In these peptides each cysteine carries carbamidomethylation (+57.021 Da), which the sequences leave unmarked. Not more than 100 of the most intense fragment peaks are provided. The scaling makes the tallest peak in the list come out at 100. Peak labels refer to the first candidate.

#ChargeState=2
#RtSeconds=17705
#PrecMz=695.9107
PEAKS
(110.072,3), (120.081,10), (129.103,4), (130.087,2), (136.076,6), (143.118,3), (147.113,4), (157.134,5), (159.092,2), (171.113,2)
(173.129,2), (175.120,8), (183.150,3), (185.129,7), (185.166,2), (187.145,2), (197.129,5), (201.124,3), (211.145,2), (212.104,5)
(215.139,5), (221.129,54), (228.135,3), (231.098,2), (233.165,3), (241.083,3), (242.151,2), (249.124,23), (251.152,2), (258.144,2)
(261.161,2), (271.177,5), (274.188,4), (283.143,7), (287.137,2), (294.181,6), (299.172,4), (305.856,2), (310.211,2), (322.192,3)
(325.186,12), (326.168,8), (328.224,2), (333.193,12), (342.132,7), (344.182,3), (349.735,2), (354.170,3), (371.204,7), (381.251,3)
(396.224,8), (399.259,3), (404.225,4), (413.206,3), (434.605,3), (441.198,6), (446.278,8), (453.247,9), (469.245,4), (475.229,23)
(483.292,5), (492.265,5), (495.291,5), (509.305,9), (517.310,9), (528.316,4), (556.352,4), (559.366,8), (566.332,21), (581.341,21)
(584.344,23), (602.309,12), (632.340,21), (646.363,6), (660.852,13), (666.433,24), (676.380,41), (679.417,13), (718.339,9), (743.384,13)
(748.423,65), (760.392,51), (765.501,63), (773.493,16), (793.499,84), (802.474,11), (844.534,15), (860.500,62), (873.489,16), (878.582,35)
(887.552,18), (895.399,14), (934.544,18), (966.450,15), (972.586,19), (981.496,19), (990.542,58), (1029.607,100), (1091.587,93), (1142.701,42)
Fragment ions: 147.11 is y1 +K, 333.19 is y2 +W, 446.28 is y3 +L, 559.37 is y4 +L, 773.49 is y6 +TL, 844.53 is y7 +A, 972.59 is y9 +GA, 1029.61 is y10 +G, 1142.70 is y11 +L, 249.12 is b2 +TF, 129.10 is y1-H2O, 130.09 is y1-NH3, 221.13 is a2, 228.14 is internal LGG, 299.17 is internal LGGA, 310.21 is internal TLL-H2O, 328.22 is internal TLL, 399.26 is internal ATLL, 120.08 is imm F, 159.09 is imm W
Possible identities:
- TFLGGAATLLLWK (secure)
Molecular formula: C68H107N15O16; Bonds covered: 9 of 12; Protein: NADH:ubiquinone reductase (non-electrogenic) (BN1205_039320, A0A0F7UUH3); Residues: 560-572; Protein's organism: Toxoplasma gondii; Neutral mass: 1389.807 Da

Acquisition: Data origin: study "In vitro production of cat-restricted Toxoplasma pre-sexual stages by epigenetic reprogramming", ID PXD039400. The study's record names Homo sapiens and Toxoplasma gondii RH. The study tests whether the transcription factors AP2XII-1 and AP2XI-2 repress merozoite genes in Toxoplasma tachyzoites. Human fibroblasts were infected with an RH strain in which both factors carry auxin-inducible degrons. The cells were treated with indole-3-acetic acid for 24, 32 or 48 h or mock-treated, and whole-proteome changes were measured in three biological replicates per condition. Conditions of this sample: strain: RH AP2XII-1 mAID / AP2XI-2 mAID; material: infected human foreskin fibroblast cells; genotype: AP2XII-1 and AP2XI-2 conditional double knockdown (auxin-inducible degron); treatment: indole-3-acetic acid (AP2 depletion); time: 48 h; medium: DMEM with 10% fetal bovine serum. Digest: trypsin. MS instrument: Q Exactive HF.